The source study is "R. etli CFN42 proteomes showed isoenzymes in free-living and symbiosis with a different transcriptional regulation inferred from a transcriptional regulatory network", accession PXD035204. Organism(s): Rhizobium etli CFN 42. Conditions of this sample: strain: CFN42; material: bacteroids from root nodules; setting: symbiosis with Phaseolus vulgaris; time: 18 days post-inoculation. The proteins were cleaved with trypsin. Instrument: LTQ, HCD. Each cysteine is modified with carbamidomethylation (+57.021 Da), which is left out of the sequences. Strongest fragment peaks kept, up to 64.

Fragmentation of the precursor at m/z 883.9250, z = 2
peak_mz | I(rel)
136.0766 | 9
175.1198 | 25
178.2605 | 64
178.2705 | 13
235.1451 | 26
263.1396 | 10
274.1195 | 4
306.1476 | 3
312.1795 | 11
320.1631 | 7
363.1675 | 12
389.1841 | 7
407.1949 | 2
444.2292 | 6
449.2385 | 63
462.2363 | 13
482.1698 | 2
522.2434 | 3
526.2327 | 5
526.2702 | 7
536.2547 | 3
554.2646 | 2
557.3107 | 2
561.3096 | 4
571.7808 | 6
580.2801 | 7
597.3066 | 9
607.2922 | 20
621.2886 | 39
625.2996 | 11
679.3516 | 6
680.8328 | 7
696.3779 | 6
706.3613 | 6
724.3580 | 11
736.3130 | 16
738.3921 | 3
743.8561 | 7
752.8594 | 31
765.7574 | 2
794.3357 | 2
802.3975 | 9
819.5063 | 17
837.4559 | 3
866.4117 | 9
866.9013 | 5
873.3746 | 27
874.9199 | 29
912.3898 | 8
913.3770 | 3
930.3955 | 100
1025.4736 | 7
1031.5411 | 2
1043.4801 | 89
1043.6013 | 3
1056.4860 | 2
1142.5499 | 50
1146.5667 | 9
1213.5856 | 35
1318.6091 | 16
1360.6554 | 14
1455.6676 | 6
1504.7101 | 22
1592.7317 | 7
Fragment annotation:
mz,ion
930.40,y8
1043.48,y9
449.24,y3
1142.55,y10
621.29,y5
1213.59,y11
752.86,y14++
874.92,precursor-H2O++
873.37,y7
235.15,a2
175.12,y1
1504.71,y14
607.29,y11++
1318.61,b13
736.31,y6
1360.66,y12
363.17,internal GSFA
312.18,y2
625.30,b6
263.14,b2
136.08,imm. Y
1146.57,b11
597.31,a6
802.40,y15++
912.39,y8-H2O
743.86,y14-H2O++
1025.47,y9-H2O
526.27,a5
389.18,b4-H2O
1592.73,b15
320.16,b3
680.83,y12++
1455.67,b14
571.78,y10++
706.36,b7-H2O
306.15,internal SFA
837.46,b8
536.25,b5-H2O
522.24,y9++
913.38,y8-NH3
1031.54,b10
407.19,b4
554.26,b5
Best candidate: YVGSFAVLGHDGDHHR
Certainty: secure
Other possibilities: none found
Molecular formula: C78H111N25O23 | Precursor error: +3.9 ppm | Share of listed intensity explained: 81% | Cleavages seen: 14 of 15 | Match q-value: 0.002 | From protein: Monophenol monooxygenase protein (RHE_PD00076, Q8KIL0) | Taxon: Rhizobium etli | Precursor neutral mass: 1765.835 Da